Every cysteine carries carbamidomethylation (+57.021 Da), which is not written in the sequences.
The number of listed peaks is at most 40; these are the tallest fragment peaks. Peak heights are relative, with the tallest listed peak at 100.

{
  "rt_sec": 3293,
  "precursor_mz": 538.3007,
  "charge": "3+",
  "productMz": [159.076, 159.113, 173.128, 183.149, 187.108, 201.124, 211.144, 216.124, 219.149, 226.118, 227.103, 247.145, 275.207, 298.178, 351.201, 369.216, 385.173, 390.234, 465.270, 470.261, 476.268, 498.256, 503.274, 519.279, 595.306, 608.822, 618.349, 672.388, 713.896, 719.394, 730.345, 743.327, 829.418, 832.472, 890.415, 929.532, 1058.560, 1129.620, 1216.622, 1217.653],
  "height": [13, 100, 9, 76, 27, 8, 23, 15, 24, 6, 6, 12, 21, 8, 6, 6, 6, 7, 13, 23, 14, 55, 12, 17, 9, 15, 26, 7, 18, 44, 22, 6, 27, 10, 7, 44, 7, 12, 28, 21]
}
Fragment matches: y2 +KK 275.207; y3 +D 390.234; y4 +E 519.279; y5 +V 618.349; y6 +T 719.394; y7 +L 832.472; y8 +P 929.532; y8++ 465.270; y9 +E 1058.560; y10 +A 1129.620; y11 +S 1216.622; y11++ 608.822; y13++ +PI 713.896; b2 +SV 187.108; y6-H2O++ 351.201; a2 159.113; internal SA 159.076; internal IS-CO 173.128; internal PI-CO 183.149; internal IS 201.124; internal PI 211.144; internal EP 227.103; internal PIS 298.178; internal PISA 369.216; internal SAEP 385.173; internal PISAE 498.256; internal PISAEP 595.306
Possible identities:
1. SVPISAEPLTVEDKK (99%)
Monoisotopic mass: 1611.8720 Da | Precursor mass error: +5.2 ppm | Explained intensity: 76% | Bonds covered: 11 of 14 | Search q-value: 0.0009 | Species: Ramazzottius varieornatus | Observed mass: 1611.880 Da | Stretches of unproven order: S1-V2, P3-I4

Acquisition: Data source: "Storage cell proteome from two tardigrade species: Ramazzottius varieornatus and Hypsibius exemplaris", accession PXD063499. Species listed for the study: Ramazzottius varieornatus and Hypsibius exemplaris. Recorded for this sample: material: storage cells; treatment: starved 48 h. The peptides result from digestion with trypsin. The spectra come from Orbitrap Exploris 480, and fragmentation was by HCD.